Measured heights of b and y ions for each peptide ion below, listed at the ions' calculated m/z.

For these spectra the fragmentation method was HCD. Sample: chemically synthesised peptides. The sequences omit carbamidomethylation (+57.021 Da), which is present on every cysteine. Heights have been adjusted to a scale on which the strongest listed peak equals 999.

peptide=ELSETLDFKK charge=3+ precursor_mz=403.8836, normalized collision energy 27
147.113 Th / 180 = y1
211.642 Th / 360 = y3 2+
243.134 Th / 50 = b2
269.155 Th / 60 = y4 2+
275.208 Th / 160 = y2
325.697 Th / 120 = y5 2+
330.166 Th / 110 = b3
376.221 Th / 470 = y6 2+
422.276 Th / 350 = y3
440.742 Th / 110 = y7 2+
459.209 Th / 20 = b4
484.258 Th / 999 = y8 2+
537.303 Th / 669 = y4
540.800 Th / 20 = y9 2+
560.256 Th / 10 = b5
650.387 Th / 330 = y5
751.435 Th / 739 = y6
880.477 Th / 40 = y7
967.509 Th / 20 = y8

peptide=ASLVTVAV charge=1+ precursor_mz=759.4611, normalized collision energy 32
159.076 Th / 95 = b2
189.123 Th / 147 = y2
272.160 Th / 999 = b3
288.192 Th / 32 = y3
371.229 Th / 368 = b4
389.239 Th / 42 = y4
472.277 Th / 294 = b5
571.345 Th / 84 = b6
642.382 Th / 53 = b7

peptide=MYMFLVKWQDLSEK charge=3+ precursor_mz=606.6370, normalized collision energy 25
147.113 Th / 30 = y1
276.155 Th / 20 = y2
295.111 Th / 460 = b2
363.187 Th / 40 = y3
426.152 Th / 80 = b3
476.271 Th / 70 = y4
517.269 Th / 90 = y8 2+
566.803 Th / 130 = y9 2+
573.220 Th / 20 = b4
591.298 Th / 70 = y5
623.346 Th / 220 = y10 2+
696.880 Th / 519 = y11 2+
719.357 Th / 40 = y6
762.400 Th / 999 = y12 2+
843.932 Th / 400 = y13 2+
905.436 Th / 110 = y7
1033.531 Th / 60 = y8
1132.600 Th / 30 = y9

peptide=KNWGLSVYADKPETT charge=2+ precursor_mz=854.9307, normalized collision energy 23
221.113 Th / 54 = y2
243.145 Th / 150 = b2
429.224 Th / 129 = b3
447.209 Th / 999 = y4
486.246 Th / 54 = b4
575.304 Th / 333 = y5
599.330 Th / 301 = b5
680.356 Th / 64 = b12 2+
686.362 Th / 118 = b6
690.330 Th / 140 = y6
733.862 Th / 21 = y13 2+
744.878 Th / 311 = b13 2+
761.368 Th / 204 = y7
785.430 Th / 322 = b7
790.883 Th / 107 = y14 2+
795.402 Th / 387 = b14 2+
924.431 Th / 398 = y8
948.494 Th / 183 = b8
1019.531 Th / 118 = b9
1023.499 Th / 97 = y9
1110.531 Th / 226 = y10
1134.558 Th / 226 = b10
1223.615 Th / 43 = y11
1262.653 Th / 269 = b11
1280.637 Th / 97 = y12

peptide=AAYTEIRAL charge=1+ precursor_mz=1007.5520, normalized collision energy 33
306.145 Th / 188 = b3
359.240 Th / 294 = y3
407.193 Th / 247 = b4
472.324 Th / 999 = y4
536.235 Th / 505 = b5
805.420 Th / 576 = b7
876.457 Th / 118 = b8

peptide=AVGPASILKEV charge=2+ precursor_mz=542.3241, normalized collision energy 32
118.086 Th / 365 = y1
171.113 Th / 774 = b2
228.134 Th / 290 = b3
247.129 Th / 86 = y2
325.187 Th / 462 = b4
375.224 Th / 730 = y3
380.234 Th / 107 = y7 2+
396.224 Th / 43 = b5
419.263 Th / 21 = b9 2+
428.761 Th / 784 = y8 2+
457.271 Th / 183 = y9 2+
488.308 Th / 569 = y4
596.340 Th / 43 = b7
601.392 Th / 279 = y5
688.424 Th / 666 = y6
709.424 Th / 43 = b8
759.461 Th / 494 = y7
856.514 Th / 548 = y8
913.535 Th / 999 = y9
966.562 Th / 75 = b10
1012.604 Th / 21 = y10

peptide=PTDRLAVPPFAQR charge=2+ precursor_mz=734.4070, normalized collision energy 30
175.119 Th / 571 = y1
470.236 Th / 285 = b4
577.843 Th / 856 = y10 2+
715.389 Th / 999 = y6
753.425 Th / 714 = b7
814.457 Th / 143 = y7
885.494 Th / 285 = y8
998.578 Th / 285 = y9

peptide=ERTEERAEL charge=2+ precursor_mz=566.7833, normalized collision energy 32
132.102 Th / 140 = y1
286.151 Th / 130 = b2
387.199 Th / 110 = b3
401.196 Th / 350 = b6 2+
436.715 Th / 70 = b7 2+
488.283 Th / 150 = y4
501.236 Th / 559 = b8 2+
502.262 Th / 999 = y8 2+
516.241 Th / 260 = b4
617.325 Th / 300 = y5
645.284 Th / 120 = b5
746.368 Th / 120 = y6
847.416 Th / 430 = y7

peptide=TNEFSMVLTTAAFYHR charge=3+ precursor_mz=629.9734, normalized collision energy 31
175.119 Th / 290 = y1
216.098 Th / 709 = b2
311.658 Th / 20 = y4 2+
312.178 Th / 130 = y2
345.140 Th / 270 = b3
347.177 Th / 40 = y5 2+
382.696 Th / 80 = y6 2+
433.219 Th / 80 = y7 2+
475.241 Th / 230 = y3
483.743 Th / 130 = y8 2+
492.209 Th / 30 = b4
540.285 Th / 170 = y9 2+
589.819 Th / 130 = y10 2+
622.310 Th / 370 = y4
655.340 Th / 70 = y11 2+
693.347 Th / 599 = y5
698.856 Th / 170 = y12 2+
710.281 Th / 50 = b6
764.384 Th / 539 = y6
772.390 Th / 100 = y13 2+
809.350 Th / 50 = b7
836.911 Th / 50 = y14 2+
865.432 Th / 679 = y7
922.434 Th / 40 = b8
966.479 Th / 999 = y8
1079.563 Th / 659 = y9
1178.632 Th / 210 = y10
1309.672 Th / 40 = y11
1396.704 Th / 40 = y12

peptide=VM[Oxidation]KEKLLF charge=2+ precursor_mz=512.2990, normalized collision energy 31
166.086 Th / 999 = y1
247.111 Th / 170 = b2
279.170 Th / 200 = y2
373.217 Th / 100 = b6 2+
375.206 Th / 20 = b3
389.247 Th / 50 = y6 2+
429.760 Th / 260 = b7 2+
462.765 Th / 320 = y7 2+
504.249 Th / 50 = b4
520.349 Th / 70 = y4
632.344 Th / 50 = b5
649.392 Th / 100 = y5
745.428 Th / 150 = b6
777.487 Th / 430 = y6
858.512 Th / 60 = b7
924.522 Th / 50 = y7

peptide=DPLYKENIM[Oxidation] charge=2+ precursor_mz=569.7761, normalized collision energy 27
166.053 Th / 909 = y1
213.087 Th / 420 = b2
279.137 Th / 180 = y2
326.171 Th / 500 = b3
393.180 Th / 40 = y3
430.711 Th / 30 = b7 2+
463.736 Th / 60 = y7 2+
487.253 Th / 20 = b8 2+
489.234 Th / 150 = b4
512.263 Th / 410 = y8 2+
522.223 Th / 50 = y4
617.329 Th / 20 = b5
650.318 Th / 509 = y5
746.372 Th / 60 = b6
813.381 Th / 999 = y6
860.415 Th / 240 = b7
926.465 Th / 370 = y7
973.499 Th / 280 = b8

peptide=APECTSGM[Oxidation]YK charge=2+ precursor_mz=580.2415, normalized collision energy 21
147.113 Th / 30 = y1
169.097 Th / 140 = b2
298.140 Th / 90 = b3
310.176 Th / 40 = y2
431.675 Th / 20 = y7 2+
457.212 Th / 20 = y3
458.170 Th / 50 = b4
496.197 Th / 90 = y8 2+
514.233 Th / 50 = y4
544.723 Th / 999 = y9 2+
559.218 Th / 50 = b5
601.265 Th / 90 = y5
646.250 Th / 20 = b6
702.313 Th / 140 = y6
850.307 Th / 20 = b8
862.343 Th / 200 = y7
991.386 Th / 230 = y8
1013.370 Th / 30 = b9

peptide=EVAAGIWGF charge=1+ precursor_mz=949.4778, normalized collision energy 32
223.108 Th / 60 = y2
229.118 Th / 250 = b2
300.155 Th / 430 = b3
371.193 Th / 300 = b4
409.187 Th / 549 = y3
428.214 Th / 999 = b5
541.298 Th / 230 = b6
727.377 Th / 220 = b7
784.399 Th / 280 = b8